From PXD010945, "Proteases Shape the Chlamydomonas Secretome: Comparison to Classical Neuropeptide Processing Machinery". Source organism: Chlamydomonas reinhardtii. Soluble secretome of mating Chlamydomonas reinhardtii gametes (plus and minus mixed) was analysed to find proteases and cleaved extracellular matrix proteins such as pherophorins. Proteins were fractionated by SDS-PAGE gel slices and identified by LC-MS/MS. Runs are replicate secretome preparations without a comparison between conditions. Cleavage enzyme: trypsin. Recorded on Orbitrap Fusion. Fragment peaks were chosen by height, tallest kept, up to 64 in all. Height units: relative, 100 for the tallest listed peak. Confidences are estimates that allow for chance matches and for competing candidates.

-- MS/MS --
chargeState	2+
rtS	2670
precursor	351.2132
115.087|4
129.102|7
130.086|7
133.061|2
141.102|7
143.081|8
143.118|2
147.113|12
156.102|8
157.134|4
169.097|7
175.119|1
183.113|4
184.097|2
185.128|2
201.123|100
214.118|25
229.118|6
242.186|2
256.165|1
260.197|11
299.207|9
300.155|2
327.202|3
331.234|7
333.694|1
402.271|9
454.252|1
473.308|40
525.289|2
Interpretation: DIAAAIK
Assignment confidence: tentative, 40%
Alternatives: DLAAALK (tentative, 40%); DLAAAIK (doubtful, 20%)
Leucine and isoleucine cannot be told apart here.
Measured neutral mass: 700.412 Da
Peak identities, taking the likeliest candidate: 201.123 a2+, 473.308 y5+, 214.118 internal AAA, 147.113 y1+, 260.197 y2+, 402.271 y4+, 143.081 internal AA, 331.234 y3+, 129.102 y1-H2O+, 130.086 y1-NH3+, 229.118 b2+, 157.134 internal IA-CO, 115.087 internal AA-CO, 327.202 internal IAAA, 300.155 b3+, 242.186 y2-H2O+, 185.128 internal IA, 256.165 internal IAA